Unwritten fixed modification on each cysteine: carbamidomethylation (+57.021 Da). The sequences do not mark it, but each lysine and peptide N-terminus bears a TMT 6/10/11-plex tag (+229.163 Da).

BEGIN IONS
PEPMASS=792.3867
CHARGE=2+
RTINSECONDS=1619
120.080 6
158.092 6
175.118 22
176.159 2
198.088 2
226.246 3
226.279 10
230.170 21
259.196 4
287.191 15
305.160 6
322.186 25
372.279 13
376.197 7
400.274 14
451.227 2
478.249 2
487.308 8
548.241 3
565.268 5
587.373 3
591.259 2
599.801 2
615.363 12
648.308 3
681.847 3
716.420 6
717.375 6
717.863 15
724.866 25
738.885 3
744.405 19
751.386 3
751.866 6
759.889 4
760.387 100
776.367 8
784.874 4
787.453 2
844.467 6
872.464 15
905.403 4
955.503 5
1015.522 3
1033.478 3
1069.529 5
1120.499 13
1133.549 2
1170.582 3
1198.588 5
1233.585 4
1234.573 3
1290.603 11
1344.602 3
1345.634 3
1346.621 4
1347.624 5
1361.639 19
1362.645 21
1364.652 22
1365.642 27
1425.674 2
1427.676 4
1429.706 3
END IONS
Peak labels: 175.12 y1 +R; 322.19 y2 +F; 451.23 y3 +E; 565.27 y4 +N; 287.19 b1 +G; 400.27 b2 +I; 487.31 b3 +S; 615.36 b4 +Q; 744.41 b5 +E; 872.46 b6 +Q; 1133.55 b8 +M[Oxidation]N; 158.09 y1-NH3; 305.16 y2-NH3; 548.24 y4-NH3; 648.31 y5-CH4SO; 776.37 y6-CH4SO; 905.40 y7-CH4SO; 1120.50 y9-CH4SO; 1233.59 y10-CH4SO; 955.50 b7-CH4SO; 1198.59 b9-CH4SO; 259.20 a1; 372.28 a2; 587.37 a4; 844.47 a6; 760.39 precursor-CH4SO++; 120.08 F immonium; 230.17 cleaved tag
Suggested sequence: GISQEQM[Oxidation]NEFR (0.99)
Mods: oxidation on M7; Theoretical neutral mass: 1582.7612 Da; Precursor error: -1.5 ppm; Explained intensity: 59%; Cleavages seen: 10 of 10; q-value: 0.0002; Protein: Alpha-actinin-1 (ACTN1, P12814); Protein positions: 742-752; Protein's organism: Homo sapiens; Order taken from the database: none

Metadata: The specimen is from Homo sapiens. Sample details: strain: SaOS-2; material: osteosarcoma cells; tmt mix: MST4 overexpression and empty vector control, three replicates each. The proteins had been digested by trypsin. MS/MS on Orbitrap Fusion, fragmentation by HCD.